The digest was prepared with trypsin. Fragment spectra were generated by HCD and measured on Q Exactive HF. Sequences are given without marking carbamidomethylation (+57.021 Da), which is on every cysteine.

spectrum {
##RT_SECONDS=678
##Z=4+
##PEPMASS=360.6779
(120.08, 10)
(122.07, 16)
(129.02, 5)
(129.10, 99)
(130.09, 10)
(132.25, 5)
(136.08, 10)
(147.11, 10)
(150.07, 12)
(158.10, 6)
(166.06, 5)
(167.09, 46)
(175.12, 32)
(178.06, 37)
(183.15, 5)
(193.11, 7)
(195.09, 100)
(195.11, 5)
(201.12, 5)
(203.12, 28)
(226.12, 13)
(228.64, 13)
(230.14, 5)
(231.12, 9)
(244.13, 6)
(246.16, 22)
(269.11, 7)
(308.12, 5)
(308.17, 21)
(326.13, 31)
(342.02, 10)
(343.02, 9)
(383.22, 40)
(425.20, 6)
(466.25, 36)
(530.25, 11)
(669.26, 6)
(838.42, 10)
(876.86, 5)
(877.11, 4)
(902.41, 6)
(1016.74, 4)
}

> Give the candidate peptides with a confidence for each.
LGHMVEDKM[Oxidation]HAR
Estimated probability: 0.98
Runners-up: -

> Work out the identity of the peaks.
175.12 is y1 | 246.16 is y2 | 383.22 is y3 | 530.25 is y4 | 902.41 is y7 | 308.17 is b3 | 466.25 is y4-CH4SO

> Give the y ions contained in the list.
y1, y2, y3, y4 and y7.

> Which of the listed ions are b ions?
b3.